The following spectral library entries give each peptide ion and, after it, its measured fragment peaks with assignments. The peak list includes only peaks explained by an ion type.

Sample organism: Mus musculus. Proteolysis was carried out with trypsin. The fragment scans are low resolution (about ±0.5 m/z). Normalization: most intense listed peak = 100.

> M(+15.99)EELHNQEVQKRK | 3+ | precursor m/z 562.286
#1 m/z = 110.09; relInt = 100; annotation = immonium H
#2 m/z = 129.12; relInt = 86; annotation = y1-H2O
#3 m/z = 330.08; relInt = 25; annotation = y5²⁺
#4 m/z = 431.27; relInt = 39; annotation = y3
#5 m/z = 514.38; relInt = 42; annotation = b8²⁺
#6 m/z = 559.46; relInt = 53; annotation = y4
#7 m/z = 584.07; relInt = 75; annotation = y9²⁺
#8 m/z = 640.61; relInt = 64; annotation = y10²⁺
#9 m/z = 658.48; relInt = 44; annotation = y5
#10 m/z = 705.07; relInt = 66; annotation = y11²⁺
#11 m/z = 760.58; relInt = 26; annotation = y12-H2O²⁺
#12 m/z = 770.32; relInt = 26; annotation = b6
#13 m/z = 787.60; relInt = 38; annotation = y6
#14 m/z = 915.77; relInt = 24; annotation = y7
#15 m/z = 1029.58; relInt = 47; annotation = y8
Confidence: very high

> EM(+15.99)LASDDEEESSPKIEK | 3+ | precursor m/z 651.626
#1 m/z = 102.04; relInt = 66; annotation = a1
#2 m/z = 276.13; relInt = 77; annotation = y2
#3 m/z = 588.45; relInt = 77; annotation = y10²⁺
#4 m/z = 614.41; relInt = 75; annotation = y5
#5 m/z = 788.39; relInt = 60; annotation = y7
#6 m/z = 917.48; relInt = 100; annotation = y8
#7 m/z = 918.40; relInt = 65; annotation = y8 M+1
Confidence: very high